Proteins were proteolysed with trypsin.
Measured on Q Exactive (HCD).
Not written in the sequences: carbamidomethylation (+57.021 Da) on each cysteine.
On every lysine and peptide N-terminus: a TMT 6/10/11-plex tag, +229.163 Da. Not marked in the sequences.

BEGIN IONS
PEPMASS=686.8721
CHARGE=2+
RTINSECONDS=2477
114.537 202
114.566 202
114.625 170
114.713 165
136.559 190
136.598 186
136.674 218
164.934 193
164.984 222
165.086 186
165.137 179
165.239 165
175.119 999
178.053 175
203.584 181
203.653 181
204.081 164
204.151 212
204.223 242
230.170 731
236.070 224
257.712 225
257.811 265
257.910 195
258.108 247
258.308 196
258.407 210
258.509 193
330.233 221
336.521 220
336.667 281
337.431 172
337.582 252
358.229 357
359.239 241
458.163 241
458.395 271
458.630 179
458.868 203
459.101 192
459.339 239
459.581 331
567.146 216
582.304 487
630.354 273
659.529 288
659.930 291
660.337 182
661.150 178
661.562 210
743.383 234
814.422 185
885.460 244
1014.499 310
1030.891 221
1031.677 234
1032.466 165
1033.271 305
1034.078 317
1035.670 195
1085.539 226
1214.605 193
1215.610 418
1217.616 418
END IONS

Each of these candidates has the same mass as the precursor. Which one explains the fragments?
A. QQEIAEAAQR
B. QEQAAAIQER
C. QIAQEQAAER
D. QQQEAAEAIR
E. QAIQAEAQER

D = QQQEAAEAIR. The matched b and y ions number 2 for A, 2 for B, 2 for C, 9 for D and 2 for E.

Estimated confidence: very high, 99%
Interpreted peaks:
ion	m/z
y1+	175.119
cleaved tag	230.170
a1+	330.233
b1+	358.229
y3+	359.239
y6+	630.354
b4+	743.383
b5+	814.422
b6+	885.460
b7+	1014.499
b8+	1085.539